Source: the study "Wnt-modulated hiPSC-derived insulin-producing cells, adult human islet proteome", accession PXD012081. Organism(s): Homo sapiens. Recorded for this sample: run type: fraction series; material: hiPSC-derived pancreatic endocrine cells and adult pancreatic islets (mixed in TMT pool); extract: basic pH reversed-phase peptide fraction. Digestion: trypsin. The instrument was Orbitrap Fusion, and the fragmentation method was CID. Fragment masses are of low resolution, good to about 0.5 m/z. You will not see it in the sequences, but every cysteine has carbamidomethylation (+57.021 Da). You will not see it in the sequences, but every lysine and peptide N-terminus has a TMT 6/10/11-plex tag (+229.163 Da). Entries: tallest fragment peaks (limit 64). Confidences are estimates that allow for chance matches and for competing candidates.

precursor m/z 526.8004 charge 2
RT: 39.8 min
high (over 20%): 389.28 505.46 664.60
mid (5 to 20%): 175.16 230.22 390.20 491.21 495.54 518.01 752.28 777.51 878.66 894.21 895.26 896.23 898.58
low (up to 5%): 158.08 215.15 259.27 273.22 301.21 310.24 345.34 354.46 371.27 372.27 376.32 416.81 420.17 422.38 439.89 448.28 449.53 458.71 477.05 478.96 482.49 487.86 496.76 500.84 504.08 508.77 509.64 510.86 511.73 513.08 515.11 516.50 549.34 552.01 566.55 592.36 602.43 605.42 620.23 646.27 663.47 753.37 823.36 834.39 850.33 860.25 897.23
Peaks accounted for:
  175.16 y1 +R
  389.28 y3 +LT
  605.42 y5 +TD
  301.21 b1 +A
  448.28 b2 +F
  549.34 b3 +T
  664.60 b4 +D
  777.51 b5 +L
  878.66 b6 +T
  259.27 y2-NH3
  371.27 y3-H2O
  372.27 y3-NH3
  273.22 a1
  518.01 parent-H2O^2
  390.20 y3 iso1
Candidate sequences:
#1 AFTDLTR: very strong, 99%
PTMs: only the fixed ones
Elemental formula: C44[13C]4H78N11[15N]O14
Error: -0.2 ppm
Share of listed intensity explained: 61%
Backbone bonds with an ion: 6 of 6
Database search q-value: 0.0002
Protein: Ras-related protein Rab-39B (RAB39B, Q96DA2)
Position in protein: 163-169
Protein's organism: Homo sapiens
Residues the ladder does not order: none